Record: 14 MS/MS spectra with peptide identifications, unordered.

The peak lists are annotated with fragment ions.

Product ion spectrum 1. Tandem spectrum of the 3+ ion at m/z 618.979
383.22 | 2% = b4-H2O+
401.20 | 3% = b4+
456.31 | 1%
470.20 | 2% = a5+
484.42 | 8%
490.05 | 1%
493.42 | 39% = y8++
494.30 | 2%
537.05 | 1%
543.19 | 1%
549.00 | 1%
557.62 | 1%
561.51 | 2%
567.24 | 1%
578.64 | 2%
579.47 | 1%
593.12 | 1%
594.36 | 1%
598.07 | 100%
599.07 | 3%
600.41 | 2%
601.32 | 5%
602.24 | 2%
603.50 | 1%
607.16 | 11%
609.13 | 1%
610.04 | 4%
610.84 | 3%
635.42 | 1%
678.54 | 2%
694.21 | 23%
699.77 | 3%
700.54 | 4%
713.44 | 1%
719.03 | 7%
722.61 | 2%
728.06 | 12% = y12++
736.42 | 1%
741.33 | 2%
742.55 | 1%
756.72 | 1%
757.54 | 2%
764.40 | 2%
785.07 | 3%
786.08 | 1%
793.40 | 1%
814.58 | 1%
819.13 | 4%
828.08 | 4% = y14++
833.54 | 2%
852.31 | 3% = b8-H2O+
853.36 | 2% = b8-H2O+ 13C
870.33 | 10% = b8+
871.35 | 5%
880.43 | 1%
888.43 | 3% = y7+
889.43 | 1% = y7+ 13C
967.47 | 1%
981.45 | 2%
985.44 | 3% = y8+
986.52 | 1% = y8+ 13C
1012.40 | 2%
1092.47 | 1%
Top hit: AESLPNEEPPTFPIWK
Confidence: good
PTMs: none

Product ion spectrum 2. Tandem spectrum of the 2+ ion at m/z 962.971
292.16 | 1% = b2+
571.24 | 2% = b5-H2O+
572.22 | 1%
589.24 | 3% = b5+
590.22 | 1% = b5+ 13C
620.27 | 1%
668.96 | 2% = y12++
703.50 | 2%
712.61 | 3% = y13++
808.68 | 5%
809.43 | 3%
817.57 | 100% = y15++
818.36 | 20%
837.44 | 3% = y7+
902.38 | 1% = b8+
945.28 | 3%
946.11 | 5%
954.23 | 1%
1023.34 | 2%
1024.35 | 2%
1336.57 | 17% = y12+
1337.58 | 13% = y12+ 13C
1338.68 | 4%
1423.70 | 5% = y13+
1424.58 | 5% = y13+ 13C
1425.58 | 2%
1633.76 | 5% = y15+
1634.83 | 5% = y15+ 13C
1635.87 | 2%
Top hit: YQPLSPSESVNNSAIYR
Confidence: good
PTMs: none

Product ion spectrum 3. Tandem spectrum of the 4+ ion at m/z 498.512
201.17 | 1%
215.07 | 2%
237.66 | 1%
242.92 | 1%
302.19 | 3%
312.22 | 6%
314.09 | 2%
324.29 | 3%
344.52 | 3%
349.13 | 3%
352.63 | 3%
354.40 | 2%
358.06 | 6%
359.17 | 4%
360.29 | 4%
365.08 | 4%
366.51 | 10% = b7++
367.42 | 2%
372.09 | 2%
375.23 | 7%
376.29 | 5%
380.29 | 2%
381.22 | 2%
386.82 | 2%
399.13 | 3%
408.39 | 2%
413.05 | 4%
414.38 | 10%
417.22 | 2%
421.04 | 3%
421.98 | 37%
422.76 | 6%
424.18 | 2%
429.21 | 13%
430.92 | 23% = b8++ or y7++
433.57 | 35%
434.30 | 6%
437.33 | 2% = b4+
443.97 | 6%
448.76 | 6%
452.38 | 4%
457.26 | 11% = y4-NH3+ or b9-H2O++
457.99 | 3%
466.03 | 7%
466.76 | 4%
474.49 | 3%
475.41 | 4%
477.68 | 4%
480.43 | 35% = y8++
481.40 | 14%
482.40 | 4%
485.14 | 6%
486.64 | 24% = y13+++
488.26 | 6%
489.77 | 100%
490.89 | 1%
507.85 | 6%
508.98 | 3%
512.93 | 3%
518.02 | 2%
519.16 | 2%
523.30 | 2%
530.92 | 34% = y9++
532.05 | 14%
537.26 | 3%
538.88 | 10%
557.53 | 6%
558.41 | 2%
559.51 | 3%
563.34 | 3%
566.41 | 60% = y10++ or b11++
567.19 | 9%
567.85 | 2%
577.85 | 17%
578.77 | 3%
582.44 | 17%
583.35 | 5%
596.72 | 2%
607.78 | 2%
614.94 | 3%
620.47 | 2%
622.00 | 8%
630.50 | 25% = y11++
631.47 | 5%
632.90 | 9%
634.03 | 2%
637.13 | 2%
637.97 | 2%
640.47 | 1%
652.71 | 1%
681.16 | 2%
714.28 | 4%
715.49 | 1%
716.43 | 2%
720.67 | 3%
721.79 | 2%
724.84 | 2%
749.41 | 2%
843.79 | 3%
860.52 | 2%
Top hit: LEHGPPTQATVTREDAIR
Confidence: firm
PTMs: none

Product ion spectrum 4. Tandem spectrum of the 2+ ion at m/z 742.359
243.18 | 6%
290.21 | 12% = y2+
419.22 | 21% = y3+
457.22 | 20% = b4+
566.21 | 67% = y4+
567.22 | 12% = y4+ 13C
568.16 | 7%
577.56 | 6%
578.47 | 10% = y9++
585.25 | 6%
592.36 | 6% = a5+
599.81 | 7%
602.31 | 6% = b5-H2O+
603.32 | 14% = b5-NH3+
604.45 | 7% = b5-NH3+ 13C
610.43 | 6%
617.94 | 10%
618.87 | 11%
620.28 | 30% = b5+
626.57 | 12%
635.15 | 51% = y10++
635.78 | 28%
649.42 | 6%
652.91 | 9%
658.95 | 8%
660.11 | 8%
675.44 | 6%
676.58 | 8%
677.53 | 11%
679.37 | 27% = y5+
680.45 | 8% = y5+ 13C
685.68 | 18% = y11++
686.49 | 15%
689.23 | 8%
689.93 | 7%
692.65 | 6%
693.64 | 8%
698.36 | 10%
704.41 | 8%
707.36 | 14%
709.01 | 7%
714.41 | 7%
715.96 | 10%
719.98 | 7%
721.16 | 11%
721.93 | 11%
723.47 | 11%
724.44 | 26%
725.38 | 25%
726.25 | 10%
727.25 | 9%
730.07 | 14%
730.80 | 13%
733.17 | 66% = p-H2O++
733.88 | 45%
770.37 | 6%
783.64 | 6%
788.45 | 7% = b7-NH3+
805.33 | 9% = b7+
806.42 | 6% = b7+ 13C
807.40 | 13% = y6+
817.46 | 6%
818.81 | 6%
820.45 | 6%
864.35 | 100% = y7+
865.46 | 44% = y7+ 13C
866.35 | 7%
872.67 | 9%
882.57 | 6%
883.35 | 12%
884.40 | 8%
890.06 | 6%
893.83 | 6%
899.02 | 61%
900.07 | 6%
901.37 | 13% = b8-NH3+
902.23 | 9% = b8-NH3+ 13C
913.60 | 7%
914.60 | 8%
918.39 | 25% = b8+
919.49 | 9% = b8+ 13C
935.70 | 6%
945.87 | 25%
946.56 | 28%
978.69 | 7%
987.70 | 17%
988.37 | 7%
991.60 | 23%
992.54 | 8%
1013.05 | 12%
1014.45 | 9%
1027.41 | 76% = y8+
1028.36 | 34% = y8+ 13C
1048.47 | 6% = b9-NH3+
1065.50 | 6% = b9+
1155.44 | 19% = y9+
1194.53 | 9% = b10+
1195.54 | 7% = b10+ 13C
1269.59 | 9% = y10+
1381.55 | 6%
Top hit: LTNQYGQIFEDR
Confidence: firm
PTMs: none

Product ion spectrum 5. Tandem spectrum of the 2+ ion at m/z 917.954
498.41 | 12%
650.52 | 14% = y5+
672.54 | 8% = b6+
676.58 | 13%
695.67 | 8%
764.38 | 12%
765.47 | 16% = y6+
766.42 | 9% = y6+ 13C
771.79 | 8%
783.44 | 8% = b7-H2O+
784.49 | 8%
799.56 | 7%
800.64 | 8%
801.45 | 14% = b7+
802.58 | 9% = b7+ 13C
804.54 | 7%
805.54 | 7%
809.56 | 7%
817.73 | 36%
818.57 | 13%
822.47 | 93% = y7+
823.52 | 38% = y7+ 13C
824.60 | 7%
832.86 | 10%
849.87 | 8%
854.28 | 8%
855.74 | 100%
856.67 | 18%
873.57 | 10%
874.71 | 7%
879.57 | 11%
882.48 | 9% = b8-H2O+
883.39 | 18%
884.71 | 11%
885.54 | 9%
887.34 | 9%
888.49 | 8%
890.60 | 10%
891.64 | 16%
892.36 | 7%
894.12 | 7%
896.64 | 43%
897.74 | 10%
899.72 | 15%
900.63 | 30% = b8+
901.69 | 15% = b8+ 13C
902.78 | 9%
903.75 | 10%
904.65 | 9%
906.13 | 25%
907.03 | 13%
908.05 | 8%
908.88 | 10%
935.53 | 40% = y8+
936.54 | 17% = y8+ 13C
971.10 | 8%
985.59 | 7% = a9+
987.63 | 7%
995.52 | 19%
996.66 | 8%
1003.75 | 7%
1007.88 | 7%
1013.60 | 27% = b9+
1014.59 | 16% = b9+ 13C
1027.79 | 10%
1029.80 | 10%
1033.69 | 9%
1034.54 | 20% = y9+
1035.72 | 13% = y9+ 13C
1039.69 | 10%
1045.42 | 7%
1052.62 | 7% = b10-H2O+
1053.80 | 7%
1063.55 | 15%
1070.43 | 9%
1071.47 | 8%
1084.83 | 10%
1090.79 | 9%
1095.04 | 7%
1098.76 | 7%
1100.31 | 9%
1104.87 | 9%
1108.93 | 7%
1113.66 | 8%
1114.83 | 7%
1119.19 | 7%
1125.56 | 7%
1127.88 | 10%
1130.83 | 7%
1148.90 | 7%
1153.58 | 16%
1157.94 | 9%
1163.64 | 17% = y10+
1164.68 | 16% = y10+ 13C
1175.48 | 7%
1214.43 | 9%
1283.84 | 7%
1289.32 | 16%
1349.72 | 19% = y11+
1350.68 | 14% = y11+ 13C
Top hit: VSADIWEVLGDNDFVR
Confidence: firm
PTMs: none

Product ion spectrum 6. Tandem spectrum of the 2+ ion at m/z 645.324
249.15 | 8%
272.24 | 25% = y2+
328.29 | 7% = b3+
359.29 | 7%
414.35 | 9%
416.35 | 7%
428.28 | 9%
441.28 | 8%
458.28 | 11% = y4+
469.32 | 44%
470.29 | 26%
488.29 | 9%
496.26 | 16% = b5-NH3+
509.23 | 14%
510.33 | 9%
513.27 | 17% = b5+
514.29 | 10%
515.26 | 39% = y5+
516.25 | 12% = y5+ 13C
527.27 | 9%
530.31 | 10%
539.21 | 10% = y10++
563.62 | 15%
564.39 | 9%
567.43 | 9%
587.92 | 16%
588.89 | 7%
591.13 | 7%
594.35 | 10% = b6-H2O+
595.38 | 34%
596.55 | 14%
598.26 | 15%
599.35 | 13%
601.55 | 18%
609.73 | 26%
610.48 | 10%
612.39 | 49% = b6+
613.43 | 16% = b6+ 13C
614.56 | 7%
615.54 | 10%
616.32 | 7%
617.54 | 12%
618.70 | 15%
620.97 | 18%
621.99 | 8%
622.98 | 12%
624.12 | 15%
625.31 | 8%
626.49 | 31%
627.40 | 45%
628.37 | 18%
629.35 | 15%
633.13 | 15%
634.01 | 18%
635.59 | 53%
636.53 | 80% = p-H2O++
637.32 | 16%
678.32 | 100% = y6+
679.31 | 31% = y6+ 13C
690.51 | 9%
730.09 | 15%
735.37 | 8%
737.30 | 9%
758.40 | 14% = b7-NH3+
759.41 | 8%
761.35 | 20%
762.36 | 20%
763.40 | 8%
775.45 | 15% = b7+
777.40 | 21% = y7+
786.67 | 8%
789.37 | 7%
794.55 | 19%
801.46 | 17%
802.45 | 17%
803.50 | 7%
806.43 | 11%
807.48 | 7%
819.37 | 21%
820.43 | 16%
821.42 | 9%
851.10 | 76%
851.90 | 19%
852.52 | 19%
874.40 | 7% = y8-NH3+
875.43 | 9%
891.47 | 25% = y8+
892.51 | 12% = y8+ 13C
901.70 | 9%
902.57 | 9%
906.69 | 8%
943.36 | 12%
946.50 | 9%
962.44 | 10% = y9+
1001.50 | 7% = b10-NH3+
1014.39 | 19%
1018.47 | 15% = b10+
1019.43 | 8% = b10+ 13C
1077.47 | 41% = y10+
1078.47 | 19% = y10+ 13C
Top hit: LVDANVYGGEPR
Confidence: good
PTMs: none

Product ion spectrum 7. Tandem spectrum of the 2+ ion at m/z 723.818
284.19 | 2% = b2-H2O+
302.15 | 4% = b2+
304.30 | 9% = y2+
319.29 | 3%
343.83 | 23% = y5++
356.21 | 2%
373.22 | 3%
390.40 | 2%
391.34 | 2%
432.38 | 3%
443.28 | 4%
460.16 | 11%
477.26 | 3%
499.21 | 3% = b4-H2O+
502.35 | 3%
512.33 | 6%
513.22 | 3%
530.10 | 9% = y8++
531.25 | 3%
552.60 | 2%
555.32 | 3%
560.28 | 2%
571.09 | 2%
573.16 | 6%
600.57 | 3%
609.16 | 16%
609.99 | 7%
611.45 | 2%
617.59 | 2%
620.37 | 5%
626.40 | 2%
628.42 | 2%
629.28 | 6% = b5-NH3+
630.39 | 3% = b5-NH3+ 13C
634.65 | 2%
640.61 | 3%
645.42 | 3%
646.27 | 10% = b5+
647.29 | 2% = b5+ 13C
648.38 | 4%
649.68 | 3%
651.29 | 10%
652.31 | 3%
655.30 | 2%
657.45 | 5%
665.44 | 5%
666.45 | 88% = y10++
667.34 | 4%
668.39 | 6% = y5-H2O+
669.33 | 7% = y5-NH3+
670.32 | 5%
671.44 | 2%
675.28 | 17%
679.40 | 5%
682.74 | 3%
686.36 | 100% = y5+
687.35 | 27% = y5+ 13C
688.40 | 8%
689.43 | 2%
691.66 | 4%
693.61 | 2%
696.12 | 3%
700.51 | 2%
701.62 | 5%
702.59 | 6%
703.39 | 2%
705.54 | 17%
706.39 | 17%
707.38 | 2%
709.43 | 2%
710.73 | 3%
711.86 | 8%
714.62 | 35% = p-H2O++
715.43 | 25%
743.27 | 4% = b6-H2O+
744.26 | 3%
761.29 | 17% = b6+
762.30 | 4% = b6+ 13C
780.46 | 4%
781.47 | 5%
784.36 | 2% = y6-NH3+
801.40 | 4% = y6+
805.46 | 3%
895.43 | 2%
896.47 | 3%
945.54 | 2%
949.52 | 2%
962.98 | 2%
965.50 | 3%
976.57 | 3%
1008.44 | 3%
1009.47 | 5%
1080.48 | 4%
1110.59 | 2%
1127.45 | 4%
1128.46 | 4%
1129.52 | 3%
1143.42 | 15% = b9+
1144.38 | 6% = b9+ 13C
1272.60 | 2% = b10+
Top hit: DWSQEDPREER
Confidence: firm
PTMs: none

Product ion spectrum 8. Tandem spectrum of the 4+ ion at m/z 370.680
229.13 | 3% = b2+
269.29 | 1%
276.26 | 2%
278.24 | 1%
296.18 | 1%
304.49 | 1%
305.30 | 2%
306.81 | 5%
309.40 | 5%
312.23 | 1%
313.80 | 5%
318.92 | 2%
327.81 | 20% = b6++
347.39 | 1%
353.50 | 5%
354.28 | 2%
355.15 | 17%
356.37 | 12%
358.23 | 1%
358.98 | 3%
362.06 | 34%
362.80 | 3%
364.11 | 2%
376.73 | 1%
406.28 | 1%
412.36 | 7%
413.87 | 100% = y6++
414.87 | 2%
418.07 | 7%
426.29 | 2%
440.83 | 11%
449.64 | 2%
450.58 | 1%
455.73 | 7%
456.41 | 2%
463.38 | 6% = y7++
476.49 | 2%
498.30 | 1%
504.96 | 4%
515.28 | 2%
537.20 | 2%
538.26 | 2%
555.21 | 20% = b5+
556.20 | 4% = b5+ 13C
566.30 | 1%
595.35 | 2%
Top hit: IDPDNVDVYHHR
Confidence: firm
PTMs: none

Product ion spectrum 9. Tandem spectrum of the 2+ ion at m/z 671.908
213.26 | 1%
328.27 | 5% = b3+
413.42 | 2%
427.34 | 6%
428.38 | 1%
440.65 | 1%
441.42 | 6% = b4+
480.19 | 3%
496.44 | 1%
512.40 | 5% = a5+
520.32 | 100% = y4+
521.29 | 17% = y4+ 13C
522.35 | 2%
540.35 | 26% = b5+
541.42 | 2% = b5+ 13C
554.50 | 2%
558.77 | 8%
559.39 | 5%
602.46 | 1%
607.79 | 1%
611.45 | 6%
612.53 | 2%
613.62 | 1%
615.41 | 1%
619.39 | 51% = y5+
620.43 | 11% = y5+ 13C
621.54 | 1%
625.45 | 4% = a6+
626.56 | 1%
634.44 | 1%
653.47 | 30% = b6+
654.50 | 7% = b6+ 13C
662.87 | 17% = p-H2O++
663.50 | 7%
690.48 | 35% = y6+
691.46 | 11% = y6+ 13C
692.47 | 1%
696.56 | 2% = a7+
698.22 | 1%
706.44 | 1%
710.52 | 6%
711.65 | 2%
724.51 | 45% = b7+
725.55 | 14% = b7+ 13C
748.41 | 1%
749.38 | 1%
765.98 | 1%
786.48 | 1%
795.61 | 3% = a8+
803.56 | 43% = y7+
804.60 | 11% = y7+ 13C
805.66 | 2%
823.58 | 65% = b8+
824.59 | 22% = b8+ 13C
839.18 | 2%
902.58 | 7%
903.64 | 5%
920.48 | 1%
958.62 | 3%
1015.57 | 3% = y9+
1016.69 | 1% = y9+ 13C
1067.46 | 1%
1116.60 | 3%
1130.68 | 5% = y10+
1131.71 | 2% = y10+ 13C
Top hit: VIDLVLAVPFTR
Confidence: firm
PTMs: none

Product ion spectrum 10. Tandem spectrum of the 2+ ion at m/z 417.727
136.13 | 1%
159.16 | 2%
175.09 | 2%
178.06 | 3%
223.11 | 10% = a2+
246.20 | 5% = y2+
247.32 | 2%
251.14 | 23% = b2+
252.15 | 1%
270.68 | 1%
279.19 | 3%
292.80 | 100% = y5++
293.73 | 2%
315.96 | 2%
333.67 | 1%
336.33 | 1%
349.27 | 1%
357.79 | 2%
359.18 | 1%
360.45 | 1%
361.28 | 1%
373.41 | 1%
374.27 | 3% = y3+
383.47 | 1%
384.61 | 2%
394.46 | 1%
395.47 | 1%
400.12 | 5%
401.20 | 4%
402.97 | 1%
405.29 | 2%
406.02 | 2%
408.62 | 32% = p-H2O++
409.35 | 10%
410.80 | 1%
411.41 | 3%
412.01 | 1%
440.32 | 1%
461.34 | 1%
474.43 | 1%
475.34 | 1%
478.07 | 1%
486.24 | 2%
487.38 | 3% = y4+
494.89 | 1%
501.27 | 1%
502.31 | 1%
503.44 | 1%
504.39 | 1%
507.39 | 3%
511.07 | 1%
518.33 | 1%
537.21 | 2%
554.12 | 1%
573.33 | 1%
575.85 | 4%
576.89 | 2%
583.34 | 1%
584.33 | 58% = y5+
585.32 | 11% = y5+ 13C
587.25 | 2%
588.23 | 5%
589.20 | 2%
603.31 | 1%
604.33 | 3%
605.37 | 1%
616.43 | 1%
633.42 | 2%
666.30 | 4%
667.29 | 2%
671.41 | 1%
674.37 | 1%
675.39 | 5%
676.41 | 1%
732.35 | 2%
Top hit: YSPIQAR
Confidence: firm
PTMs: none

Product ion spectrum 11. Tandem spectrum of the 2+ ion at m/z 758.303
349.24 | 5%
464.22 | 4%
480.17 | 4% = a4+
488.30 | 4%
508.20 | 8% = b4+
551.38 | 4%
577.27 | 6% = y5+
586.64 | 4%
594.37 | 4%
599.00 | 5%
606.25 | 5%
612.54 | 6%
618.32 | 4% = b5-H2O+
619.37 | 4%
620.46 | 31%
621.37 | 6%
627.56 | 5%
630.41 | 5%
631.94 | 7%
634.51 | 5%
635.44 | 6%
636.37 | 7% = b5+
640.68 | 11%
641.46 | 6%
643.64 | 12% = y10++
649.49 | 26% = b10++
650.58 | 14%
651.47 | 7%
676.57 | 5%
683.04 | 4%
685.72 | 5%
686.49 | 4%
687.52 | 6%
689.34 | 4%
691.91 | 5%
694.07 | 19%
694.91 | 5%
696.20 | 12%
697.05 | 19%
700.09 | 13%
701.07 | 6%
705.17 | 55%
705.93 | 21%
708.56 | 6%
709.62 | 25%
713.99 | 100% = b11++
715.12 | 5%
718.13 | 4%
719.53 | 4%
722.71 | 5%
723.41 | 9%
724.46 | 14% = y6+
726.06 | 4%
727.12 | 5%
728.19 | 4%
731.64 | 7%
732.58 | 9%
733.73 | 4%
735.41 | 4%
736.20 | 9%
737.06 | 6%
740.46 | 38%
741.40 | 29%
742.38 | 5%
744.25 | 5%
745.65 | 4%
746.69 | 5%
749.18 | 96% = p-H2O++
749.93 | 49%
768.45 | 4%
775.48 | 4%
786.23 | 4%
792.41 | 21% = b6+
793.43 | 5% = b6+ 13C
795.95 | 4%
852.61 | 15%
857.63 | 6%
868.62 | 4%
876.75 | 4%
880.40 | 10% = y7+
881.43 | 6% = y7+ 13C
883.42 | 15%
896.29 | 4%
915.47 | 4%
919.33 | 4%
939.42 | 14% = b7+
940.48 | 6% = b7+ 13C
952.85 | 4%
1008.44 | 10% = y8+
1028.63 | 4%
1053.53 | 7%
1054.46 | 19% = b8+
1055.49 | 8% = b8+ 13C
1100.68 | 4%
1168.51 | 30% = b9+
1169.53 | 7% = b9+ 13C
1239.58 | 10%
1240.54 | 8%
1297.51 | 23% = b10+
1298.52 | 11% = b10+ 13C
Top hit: DDNYQRFDNEEA
Confidence: firm
PTMs: none

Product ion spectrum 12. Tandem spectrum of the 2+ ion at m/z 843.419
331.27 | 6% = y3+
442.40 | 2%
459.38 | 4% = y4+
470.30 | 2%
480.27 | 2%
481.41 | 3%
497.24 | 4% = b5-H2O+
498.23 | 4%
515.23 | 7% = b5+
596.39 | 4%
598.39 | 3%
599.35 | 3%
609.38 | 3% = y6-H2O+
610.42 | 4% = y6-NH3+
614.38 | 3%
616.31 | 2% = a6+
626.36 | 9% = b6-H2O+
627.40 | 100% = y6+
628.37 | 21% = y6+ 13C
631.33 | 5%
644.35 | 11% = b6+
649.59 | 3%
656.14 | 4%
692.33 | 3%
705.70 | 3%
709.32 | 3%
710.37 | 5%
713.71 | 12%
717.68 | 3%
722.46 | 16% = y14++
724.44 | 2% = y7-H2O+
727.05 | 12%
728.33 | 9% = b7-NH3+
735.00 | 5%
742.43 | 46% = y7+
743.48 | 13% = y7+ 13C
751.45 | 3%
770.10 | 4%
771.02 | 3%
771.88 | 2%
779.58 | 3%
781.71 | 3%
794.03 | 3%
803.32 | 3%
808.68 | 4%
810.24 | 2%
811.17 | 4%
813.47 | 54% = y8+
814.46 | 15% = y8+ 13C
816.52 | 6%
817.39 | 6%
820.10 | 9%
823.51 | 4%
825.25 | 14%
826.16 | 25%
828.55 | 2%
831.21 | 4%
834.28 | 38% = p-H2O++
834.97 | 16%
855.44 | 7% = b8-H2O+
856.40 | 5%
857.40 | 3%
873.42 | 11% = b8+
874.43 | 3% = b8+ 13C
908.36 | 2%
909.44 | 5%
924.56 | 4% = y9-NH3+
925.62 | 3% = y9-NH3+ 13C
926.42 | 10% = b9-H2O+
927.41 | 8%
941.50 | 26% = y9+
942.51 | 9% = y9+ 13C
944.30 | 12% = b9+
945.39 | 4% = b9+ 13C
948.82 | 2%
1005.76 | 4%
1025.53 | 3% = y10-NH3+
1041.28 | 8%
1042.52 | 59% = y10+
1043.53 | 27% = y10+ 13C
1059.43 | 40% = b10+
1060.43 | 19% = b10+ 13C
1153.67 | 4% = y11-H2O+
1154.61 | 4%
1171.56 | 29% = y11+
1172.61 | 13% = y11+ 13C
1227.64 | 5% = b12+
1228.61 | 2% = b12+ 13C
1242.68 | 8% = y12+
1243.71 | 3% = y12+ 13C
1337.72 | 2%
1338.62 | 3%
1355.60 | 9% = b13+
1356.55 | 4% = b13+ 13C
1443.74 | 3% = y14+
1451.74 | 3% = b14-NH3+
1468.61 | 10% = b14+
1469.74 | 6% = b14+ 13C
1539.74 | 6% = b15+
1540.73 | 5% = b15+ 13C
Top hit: LESNAETQADPAQLAK
Confidence: firm
PTMs: none

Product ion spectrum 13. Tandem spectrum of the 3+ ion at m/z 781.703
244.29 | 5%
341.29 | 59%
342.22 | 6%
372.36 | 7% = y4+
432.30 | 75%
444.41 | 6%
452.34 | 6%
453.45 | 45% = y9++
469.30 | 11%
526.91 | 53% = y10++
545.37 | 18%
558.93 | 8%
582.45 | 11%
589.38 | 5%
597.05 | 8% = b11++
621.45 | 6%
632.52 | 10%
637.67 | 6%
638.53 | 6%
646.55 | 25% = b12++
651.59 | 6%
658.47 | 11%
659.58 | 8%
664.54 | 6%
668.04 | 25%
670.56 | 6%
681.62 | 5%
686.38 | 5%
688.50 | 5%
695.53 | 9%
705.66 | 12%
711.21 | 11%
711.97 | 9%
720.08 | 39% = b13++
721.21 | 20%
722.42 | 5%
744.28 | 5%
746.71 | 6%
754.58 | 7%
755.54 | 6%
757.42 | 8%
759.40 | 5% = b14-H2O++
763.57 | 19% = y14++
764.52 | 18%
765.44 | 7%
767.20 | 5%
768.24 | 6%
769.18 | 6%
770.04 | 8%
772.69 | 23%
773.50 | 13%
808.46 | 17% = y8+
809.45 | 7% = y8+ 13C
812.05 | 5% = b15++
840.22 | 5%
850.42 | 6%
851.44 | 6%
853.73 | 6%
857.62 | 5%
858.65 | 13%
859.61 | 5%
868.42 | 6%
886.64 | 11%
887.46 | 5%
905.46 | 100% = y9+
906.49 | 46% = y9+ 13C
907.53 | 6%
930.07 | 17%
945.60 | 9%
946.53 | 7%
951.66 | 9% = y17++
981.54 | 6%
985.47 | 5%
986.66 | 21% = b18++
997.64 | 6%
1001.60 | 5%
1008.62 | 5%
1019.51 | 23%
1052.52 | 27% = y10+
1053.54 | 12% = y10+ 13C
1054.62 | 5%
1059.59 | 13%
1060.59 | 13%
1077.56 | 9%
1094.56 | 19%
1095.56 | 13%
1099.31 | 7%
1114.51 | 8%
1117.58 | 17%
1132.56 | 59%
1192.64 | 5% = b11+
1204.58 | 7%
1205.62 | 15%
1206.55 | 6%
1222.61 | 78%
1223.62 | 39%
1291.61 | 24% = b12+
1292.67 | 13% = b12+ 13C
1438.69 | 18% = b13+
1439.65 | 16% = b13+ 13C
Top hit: AGEAIDNFKDMVFPSGYEPGAK
Confidence: firm
PTMs: none

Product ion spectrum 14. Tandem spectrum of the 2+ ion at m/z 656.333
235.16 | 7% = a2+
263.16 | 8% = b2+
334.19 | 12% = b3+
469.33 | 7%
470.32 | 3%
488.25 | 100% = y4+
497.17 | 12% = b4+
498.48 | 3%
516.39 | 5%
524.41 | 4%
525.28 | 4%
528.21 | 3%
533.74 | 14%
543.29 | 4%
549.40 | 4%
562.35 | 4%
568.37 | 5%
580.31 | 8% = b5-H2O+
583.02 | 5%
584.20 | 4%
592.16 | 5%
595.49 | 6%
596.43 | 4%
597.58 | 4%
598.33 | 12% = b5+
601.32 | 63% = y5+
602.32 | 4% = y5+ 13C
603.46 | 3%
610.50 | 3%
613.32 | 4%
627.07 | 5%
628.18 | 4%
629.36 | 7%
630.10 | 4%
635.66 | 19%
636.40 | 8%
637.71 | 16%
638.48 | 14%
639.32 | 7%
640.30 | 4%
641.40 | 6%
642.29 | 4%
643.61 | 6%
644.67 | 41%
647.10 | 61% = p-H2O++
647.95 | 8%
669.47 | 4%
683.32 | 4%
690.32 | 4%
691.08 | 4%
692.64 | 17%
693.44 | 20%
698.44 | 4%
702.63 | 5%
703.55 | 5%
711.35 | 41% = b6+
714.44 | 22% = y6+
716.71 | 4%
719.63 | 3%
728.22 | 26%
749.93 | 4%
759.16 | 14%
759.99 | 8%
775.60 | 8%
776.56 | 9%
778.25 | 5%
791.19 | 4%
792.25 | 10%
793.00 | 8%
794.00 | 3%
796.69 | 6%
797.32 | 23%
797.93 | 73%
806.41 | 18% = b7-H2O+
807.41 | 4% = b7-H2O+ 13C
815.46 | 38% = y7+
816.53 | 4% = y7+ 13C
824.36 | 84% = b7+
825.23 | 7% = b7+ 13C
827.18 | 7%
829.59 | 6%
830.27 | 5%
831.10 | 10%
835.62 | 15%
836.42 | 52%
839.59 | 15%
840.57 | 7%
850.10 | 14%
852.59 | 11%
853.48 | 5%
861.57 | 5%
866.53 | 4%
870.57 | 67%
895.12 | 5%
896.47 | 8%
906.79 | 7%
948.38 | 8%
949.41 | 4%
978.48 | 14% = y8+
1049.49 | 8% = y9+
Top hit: DFAYTLLPSER
Confidence: firm
PTMs: none

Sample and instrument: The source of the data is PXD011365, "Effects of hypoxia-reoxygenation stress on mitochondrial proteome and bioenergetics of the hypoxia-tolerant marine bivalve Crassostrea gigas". Origin (species): Magallana gigas. Proteins were subjected to digestion with trypsin. MS2 resolution: low (0.5 m/z tolerance).